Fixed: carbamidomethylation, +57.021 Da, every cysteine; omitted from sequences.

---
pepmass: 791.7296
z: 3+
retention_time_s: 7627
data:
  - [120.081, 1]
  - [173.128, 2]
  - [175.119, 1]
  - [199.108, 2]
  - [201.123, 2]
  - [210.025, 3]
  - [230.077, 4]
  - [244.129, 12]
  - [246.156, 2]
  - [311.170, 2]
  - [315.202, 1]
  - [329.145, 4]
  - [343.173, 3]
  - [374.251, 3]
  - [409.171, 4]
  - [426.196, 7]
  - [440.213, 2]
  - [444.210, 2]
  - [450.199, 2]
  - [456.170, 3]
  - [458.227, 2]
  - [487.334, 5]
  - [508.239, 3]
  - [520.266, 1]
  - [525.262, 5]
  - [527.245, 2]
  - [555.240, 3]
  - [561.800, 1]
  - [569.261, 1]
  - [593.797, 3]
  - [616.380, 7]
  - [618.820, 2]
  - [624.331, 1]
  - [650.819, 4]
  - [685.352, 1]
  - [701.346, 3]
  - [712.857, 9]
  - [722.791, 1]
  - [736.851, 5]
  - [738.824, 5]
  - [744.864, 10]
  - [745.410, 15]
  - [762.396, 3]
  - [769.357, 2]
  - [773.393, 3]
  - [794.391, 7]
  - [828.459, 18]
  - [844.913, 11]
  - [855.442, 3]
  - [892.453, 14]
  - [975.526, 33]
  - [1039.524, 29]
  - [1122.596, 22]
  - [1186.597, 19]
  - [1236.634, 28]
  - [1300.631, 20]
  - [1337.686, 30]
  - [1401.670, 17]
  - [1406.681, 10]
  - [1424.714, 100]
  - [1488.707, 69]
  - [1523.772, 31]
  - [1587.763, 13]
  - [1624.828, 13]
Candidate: SGVVDNLTVSTNFFM[Oxidation]EELKAR 99%
Modifications: oxidation on M15
Error: -0.5 ppm
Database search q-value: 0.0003
Order taken from the database: S1-V3, V4-D5, N6-L7
Fragment ions: 175.12 [y1] | 246.16 [y2] | 374.25 [y3] | 487.33 [y4] | 616.38 [y5] | 745.41 [y6] | 892.45 [y7] | 1039.52 [y8] | 520.27 [y8^2+] | 1186.60 [y9] | 593.80 [y9^2+] | 1300.63 [y10] | 650.82 [y10^2+] | 1401.67 [y11] | 701.35 [y11^2+] | 1488.71 [y12] | 744.86 [y12^2+] | 1587.76 [y13] | 794.39 [y13^2+] | 844.91 [y14^2+] | 244.13 [b3] | 458.23 [b5] | 685.35 [b7] | 828.46 [y7-CH4SO] | 975.53 [y8-CH4SO] | 1122.60 [y9-CH4SO] | 561.80 [y9-CH4SO^2+] | 1236.63 [y10-CH4SO] | 618.82 [y10-CH4SO^2+] | 1337.69 [y11-CH4SO] | 1424.71 [y12-CH4SO] | 712.86 [y12-CH4SO^2+] | 762.40 [y13-CH4SO^2+] | 1624.83 [y14-CH4SO] | 440.21 [b5-H2O] | 555.24 [b6-NH3] | 173.13 [int(TV-CO)] | 201.12 [int(TV)] | 230.08 [int(DN)] | 329.15 [int(VDN)] | 444.21 [int(DNLT)] | 450.20 [int(STNF)] | 120.08 [immonium F]

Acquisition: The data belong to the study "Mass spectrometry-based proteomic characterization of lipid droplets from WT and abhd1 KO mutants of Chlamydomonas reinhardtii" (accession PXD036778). Origin (species): Chlamydomonas reinhardtii. Experimental condition: material: isolated lipid droplets; treatment: nitrogen starvation; genotype: wild type. Enzyme used for proteolysis: trypsin. Measurements were performed with Q Exactive HF as the instrument.